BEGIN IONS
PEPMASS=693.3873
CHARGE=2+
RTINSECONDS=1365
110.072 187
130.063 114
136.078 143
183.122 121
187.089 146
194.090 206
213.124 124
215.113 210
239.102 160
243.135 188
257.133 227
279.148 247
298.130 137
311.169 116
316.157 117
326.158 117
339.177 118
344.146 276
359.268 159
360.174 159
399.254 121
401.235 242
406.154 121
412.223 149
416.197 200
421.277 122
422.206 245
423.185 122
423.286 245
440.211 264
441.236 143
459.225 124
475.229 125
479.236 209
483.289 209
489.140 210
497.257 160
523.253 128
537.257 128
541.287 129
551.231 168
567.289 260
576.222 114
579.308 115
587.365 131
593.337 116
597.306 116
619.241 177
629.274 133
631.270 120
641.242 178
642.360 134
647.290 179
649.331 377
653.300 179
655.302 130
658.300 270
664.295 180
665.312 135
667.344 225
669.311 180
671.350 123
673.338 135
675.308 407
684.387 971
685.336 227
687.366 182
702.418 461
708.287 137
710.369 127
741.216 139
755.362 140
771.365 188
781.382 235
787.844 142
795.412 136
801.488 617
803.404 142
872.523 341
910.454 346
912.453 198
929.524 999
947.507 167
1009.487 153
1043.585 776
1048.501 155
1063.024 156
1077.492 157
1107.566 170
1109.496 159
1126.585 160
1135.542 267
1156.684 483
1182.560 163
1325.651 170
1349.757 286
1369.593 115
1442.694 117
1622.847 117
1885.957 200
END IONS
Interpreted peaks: 344.146 = int. VDE | 359.268 = y3 | 401.235 = y7²⁺ | 440.211 = b4-NH3 | 497.257 = b5-NH3 | 567.289 = b6-H2O | 587.365 = y5 | 667.344 = b7-NH3 | 684.387 = b7 | 702.418 = y6 | 781.382 = b8-H2O | 801.488 = y7 | 872.523 = y8 | 910.454 = b9-H2O | 929.524 = y9 | 1009.487 = b10-H2O | 1043.585 = y10 | 1126.585 = b11 | 1156.684 = y11
Sequence: QTLNGAVDEVVLK - 0.99
Modified residues: none
Explained intensity: 35%
Cleavages seen: 9 of 12
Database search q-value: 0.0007
Protein match: Procollagen-lysine,2-oxoglutarate 5-dioxygenase 2 (PLOD2, O00469)
Location: 220-232
Observed mass: 1384.760 Da

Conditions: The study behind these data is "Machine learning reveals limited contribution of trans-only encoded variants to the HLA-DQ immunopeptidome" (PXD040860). Source organism: Homo sapiens. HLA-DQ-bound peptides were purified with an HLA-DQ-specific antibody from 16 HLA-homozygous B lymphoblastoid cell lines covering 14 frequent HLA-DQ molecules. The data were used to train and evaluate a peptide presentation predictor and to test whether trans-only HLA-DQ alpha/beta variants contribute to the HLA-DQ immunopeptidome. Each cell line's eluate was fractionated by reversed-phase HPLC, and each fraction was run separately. The sample: run type: fraction series; strain: IHW09063; material: HLA-homozygous B lymphoblastoid cells; medium: RPMI with 15% fetal bovine serum and sodium pyruvate; extract: HLA-DQ-bound peptides (SPVL3 antibody affinity eluate); fraction: RP-HPLC fraction 21. The peptides under study were measured in the absence of a protease digestion step. The instrument in this experiment was TripleTOF 5600.